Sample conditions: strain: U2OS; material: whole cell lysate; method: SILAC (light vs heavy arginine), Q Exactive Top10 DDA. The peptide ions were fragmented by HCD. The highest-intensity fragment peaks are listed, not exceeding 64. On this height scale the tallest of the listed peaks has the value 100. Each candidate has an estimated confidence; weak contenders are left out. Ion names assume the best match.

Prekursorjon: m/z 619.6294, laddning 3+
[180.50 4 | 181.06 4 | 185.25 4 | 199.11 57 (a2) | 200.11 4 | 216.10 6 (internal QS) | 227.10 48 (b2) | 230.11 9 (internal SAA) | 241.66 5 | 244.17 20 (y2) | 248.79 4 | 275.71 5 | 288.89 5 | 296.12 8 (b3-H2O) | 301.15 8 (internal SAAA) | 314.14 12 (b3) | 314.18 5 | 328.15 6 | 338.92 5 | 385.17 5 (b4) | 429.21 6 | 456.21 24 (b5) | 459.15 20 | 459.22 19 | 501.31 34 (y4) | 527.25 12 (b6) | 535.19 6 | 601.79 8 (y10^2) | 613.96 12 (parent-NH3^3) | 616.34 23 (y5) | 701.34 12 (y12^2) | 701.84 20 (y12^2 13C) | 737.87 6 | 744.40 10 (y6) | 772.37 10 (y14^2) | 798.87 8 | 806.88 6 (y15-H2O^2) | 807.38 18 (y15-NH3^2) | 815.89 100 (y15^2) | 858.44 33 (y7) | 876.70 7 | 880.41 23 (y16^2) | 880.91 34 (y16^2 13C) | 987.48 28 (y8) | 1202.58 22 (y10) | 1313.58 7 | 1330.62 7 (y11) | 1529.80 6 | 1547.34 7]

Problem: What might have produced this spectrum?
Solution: PESAAAQSQENQDTRPK - 99%

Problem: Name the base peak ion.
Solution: Peak m/z 815.89 -> y15^2: the last 15 residues (SAAAQSQENQDTRPK), charge 2+.